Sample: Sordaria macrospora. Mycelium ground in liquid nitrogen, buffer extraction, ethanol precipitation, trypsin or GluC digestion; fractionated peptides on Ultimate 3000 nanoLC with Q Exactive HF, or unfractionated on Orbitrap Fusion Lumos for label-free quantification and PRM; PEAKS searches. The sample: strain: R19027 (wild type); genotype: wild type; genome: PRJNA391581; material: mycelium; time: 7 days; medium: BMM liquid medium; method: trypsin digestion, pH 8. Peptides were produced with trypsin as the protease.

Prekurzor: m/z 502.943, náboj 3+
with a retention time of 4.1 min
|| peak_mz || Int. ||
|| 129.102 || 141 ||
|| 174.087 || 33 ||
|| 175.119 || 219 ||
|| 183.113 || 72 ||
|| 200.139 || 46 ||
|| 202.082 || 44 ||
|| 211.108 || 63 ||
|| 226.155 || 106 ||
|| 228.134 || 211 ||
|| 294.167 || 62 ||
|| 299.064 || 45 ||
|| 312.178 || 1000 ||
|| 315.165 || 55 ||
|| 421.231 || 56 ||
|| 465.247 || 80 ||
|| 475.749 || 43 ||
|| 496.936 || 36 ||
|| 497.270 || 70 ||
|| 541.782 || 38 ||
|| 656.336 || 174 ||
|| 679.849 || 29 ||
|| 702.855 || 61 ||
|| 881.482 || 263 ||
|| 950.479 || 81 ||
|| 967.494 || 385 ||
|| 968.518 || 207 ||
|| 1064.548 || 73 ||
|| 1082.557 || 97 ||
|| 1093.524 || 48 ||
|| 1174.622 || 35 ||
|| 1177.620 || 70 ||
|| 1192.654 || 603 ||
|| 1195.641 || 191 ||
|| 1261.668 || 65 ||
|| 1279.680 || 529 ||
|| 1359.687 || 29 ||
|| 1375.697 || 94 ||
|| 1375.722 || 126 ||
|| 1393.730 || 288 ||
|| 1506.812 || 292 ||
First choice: INSPKPSSIRDHR, very high
Backbone bonds with an ion: 5 of 12; From protein: Uncharacterized protein (SMACR_07974, A0A8S8ZUF5); Position in protein: 698-710; Precursor neutral mass: 1505.807 Da; Residues whose order the peaks leave open: P4-D11
Fragment matches: y2 = 312.178; y10 = 1192.654; y11 = 1279.680; prec = 1506.812; y12 = 1393.730; y1 = 175.119; b2 = 228.134; b11 = 1195.641; internal PSSIRD = 656.336; y12-H2O = 1375.722; internal PK = 226.155; y8-NH3 = 950.479; y12(3+) = 465.247; prec-NH3(3+) = 497.270; b11-H2O = 1177.620; y11-H2O = 1261.668; b2-NH3 = 211.108; y2-H2O = 294.167; b3 = 315.165; a2 = 200.139; internal NS = 202.082; y8-NH3(2+) = 475.749; prec-H2O(3+) = 496.936; internal NS-CO = 174.087